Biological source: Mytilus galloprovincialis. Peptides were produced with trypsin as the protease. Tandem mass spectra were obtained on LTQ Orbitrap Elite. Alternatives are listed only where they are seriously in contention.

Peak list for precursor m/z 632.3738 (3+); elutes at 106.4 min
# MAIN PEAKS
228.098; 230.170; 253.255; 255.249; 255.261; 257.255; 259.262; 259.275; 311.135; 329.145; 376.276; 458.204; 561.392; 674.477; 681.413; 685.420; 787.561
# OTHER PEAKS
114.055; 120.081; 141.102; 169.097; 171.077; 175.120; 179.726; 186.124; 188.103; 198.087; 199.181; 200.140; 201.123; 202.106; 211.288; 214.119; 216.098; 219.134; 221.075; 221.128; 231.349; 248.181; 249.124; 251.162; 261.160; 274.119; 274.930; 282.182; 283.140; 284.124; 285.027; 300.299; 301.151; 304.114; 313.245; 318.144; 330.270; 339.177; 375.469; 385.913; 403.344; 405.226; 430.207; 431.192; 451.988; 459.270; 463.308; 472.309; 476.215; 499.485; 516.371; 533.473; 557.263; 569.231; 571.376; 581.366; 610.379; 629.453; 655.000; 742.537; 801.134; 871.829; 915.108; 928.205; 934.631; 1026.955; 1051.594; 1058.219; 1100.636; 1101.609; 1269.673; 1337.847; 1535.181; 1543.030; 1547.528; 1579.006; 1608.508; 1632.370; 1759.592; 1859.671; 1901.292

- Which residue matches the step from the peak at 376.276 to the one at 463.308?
  Between the peaks lies a gap of 87.032, matching serine (S), for which the residue mass is 87.032.

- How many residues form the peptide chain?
  Its length is 13 residues.

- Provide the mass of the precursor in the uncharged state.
  The expression (m/z − 1.00728) × 3 evaluates to 1894.100 Da.

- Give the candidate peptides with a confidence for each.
  NK[+229.1629]VNLTSDIAFSK[+229.1629] - 99%

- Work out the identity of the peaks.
  120.081 -> Imm-F; 230.170 -> intact tag; 376.276 -> y1+; 463.308 -> y2+; 472.309 -> b2+; 571.376 -> b3+; 610.379 -> y3+; 681.413 -> y4+; 685.420 -> b4+; 1101.609 -> b8+

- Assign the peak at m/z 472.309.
  The ion at m/z 472.309 is b2+, corresponding to the first 2 residues (NK), charge 1+.

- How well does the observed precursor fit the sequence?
  The error is +3.5 ppm, given a calculated m/z of 632.3716.